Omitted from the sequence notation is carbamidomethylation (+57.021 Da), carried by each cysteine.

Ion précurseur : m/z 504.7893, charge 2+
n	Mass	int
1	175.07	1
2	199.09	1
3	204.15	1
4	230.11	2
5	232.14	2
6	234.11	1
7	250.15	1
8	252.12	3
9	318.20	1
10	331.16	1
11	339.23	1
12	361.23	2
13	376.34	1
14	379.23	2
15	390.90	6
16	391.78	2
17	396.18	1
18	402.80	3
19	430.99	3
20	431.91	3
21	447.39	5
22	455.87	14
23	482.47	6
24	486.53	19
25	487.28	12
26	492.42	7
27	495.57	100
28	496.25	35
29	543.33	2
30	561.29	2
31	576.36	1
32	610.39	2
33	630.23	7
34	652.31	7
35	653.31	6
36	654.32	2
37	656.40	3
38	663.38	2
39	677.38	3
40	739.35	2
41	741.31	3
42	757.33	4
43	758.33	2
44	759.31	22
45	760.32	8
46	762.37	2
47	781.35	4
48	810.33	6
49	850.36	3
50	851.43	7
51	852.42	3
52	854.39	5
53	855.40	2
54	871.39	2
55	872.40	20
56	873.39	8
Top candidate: K(+8)IESFGSPK(+8) (very strong, 99%)
Mods: a heavy SILAC label on K1 and a heavy SILAC label on K9
Formula: C33[13C]12H73N7[15N]4O14
Calculated monoisotopic mass: 1007.5622 Da
Precursor error: +1.8 ppm
Intensity explained: 50%
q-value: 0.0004
Neutral mass: 1007.564 Da
Order taken from the database: S4-S7, P8-K9
Assigned peaks:
* 495.57 = precursor-H2O++
* 759.31 = y7+
* 872.40 = y8+
* 873.39 = y8+ isotope
* 760.32 = y7+ isotope
* 652.31 = b6-H2O+
* 630.23 = y6+
* 757.33 = b7+
* 741.31 = y7-H2O+
* 252.12 = y2+
* 739.35 = b7-H2O+
* 758.33 = b7+ isotope
* 232.14 = b2-H2O+

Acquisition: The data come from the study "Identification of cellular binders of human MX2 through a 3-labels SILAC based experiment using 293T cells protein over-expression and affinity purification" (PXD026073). The sample is from Homo sapiens. Sample conditions: strain: 293T; material: cell lysate; extract: streptavidin affinity purification. Protein digestion was performed with trypsin. Acquired on LTQ Orbitrap Velos. Fragments were measured at unit resolution, so match them within 0.5 m/z.